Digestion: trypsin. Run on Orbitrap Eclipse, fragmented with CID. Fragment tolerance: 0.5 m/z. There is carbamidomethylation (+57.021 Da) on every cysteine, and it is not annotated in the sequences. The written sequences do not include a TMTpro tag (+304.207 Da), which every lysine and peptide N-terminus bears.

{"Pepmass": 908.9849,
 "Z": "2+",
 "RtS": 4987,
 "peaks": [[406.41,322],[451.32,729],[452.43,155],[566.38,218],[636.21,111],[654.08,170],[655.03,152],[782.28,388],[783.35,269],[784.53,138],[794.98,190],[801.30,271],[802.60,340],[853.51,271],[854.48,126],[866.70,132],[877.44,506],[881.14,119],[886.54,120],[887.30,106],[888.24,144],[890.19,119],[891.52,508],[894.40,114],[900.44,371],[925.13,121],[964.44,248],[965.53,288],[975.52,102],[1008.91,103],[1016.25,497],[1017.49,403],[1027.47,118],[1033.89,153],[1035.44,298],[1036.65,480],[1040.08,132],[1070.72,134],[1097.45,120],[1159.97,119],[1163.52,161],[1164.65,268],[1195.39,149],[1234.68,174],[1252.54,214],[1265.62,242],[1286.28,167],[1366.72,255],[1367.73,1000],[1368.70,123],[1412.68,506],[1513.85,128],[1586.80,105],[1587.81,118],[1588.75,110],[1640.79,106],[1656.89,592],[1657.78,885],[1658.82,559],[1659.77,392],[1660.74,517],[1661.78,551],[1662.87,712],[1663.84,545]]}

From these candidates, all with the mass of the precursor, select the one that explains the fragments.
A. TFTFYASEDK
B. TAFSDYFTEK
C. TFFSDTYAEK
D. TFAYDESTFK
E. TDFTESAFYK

Answer A: TFTFYASEDK. Matching the b and y ions to the spectrum gives 12 for A, 3 for B, 3 for C, 3 for D and 3 for E.

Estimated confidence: high, 99%
Explained peaks: b1 = 406.41 | y1 = 451.32 | y1 iso1 = 452.43 | y2 = 566.38 | b3-H2O = 636.21 | b3 = 654.08 | y4 = 782.28 | b4 = 801.30 | y5 = 853.51 | y5 iso1 = 854.48 | b5 = 964.44 | y6 = 1016.25 | b6 = 1035.44 | y7 = 1163.52 | b9 = 1366.72